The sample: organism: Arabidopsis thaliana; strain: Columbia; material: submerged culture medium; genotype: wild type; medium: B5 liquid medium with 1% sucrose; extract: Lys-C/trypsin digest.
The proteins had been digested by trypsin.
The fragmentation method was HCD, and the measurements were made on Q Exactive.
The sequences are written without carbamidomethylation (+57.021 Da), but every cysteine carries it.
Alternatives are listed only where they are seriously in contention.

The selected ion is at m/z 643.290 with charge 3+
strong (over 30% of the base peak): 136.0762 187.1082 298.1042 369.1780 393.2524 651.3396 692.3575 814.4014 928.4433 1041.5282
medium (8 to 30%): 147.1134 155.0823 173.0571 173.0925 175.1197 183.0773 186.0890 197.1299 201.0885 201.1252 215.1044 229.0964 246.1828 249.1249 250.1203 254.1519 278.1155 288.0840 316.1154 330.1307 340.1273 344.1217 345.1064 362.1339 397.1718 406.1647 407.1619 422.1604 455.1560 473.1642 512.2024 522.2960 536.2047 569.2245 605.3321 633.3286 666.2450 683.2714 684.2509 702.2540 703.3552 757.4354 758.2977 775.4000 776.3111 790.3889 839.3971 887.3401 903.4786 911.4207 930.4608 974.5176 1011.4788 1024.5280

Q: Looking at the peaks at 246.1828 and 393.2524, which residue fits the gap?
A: A difference of 147.0696 is observed; it matches phenylalanine (F), residue mass 147.0684.

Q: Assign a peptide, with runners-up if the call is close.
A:
#1 EADVDGDGQINYEEFVK [high]

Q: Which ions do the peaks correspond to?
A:
136.08	imm. Y
147.11	y1
173.06	internal DG
173.09	a2
183.08	b2-H2O
186.09	internal GQ
187.11	internal DV-CO
197.13	y3++
201.09	b2
215.10	internal DV
246.18	y2
250.12	internal NY-CO
278.12	internal NY
288.08	internal DGD
298.10	b3-H2O
316.12	b3
330.13	internal DVD
345.11	internal DGDG
393.25	y3
397.17	b4-H2O
406.16	internal EEF
422.16	internal YEE
512.20	b5-H2O
522.30	y4
536.20	internal NYEE
569.22	b6-H2O
633.33	y5-H2O
651.34	y5
684.25	b7-H2O
702.25	b7
814.40	y6
887.34	b9
911.42	y7-NH3
928.44	y7
1041.53	y8

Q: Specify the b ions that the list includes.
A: b2, b3, b7 and b9.

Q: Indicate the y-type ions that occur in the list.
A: y1, y2, y3, y4, y5, y6, y7 and y8.

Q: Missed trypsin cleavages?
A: It has none.

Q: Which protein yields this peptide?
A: Calmodulin-1 (CAM1, P0DH95, Arabidopsis thaliana), residues 128 to 144; the same sequence is also encoded elsewhere (other genes: 17).